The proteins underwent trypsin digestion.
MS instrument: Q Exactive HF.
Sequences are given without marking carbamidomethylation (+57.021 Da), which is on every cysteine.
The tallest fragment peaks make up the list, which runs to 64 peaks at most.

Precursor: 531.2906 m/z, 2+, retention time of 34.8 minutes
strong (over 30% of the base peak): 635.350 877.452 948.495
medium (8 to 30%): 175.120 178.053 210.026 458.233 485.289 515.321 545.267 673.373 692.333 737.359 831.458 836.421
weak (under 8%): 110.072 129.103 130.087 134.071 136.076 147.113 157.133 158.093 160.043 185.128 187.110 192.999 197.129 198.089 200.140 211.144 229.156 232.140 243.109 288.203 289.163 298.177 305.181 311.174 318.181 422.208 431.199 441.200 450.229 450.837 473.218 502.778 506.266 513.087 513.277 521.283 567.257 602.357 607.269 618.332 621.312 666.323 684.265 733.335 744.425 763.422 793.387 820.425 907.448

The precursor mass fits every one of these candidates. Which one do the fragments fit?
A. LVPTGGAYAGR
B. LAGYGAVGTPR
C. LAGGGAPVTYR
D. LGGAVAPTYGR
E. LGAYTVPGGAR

C

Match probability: 99%
Marked peaks:
175.120 → y1
635.350 → y5
318.181 → y5^2+
763.422 → y7
820.425 → y8
877.452 → y9
948.495 → y10
185.128 → b2
158.093 → y1-NH3
422.208 → y3-NH3
618.332 → y5-NH3
506.266 → b7-H2O
157.133 → a2
197.129 → internal PV
243.109 → internal AGGG
298.177 → internal PVT
136.076 → immonium Y
Apparently also in the isolation window: GVNTFSPEGR/2 at m/z 532.26, with y2 232.140, y4 458.233, y5 545.267, y6 692.333, y7 793.387